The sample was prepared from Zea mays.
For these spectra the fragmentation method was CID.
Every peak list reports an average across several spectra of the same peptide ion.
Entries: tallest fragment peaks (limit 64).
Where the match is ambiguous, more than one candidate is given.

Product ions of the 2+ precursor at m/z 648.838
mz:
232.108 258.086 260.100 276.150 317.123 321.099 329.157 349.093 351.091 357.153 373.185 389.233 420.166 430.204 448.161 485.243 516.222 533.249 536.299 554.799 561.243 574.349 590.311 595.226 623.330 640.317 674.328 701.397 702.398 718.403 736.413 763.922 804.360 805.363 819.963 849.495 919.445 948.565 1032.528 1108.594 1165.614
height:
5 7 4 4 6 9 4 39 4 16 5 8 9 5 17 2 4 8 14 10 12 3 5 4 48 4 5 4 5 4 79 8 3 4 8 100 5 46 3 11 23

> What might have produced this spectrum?
MGC[Carbamidomethyl]VILSFLEK, 0.99

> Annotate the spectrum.
y2 at 276.150; y3 at 389.233; y4 at 536.299; y5 at 623.330; y6 at 736.413; y7 at 849.495; y8 at 948.565; y9 at 1108.594; y9^2 at 554.799; y10 at 1165.614; b3 at 349.093; b4 at 448.161; b5 at 561.243; b6 at 674.328; y6-18 at 718.403; a3 at 321.099; a4 at 420.166; a5 at 533.249; parent-17^2 at 640.317; C[Carbamidomethyl]V-28 internal at 232.108; C[Carbamidomethyl]V internal at 260.100; GC[Carbamidomethyl]V internal at 317.123; C[Carbamidomethyl]VI internal at 373.185; GC[Carbamidomethyl]VI internal at 430.204

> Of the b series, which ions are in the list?
b3, b4, b5 and b6.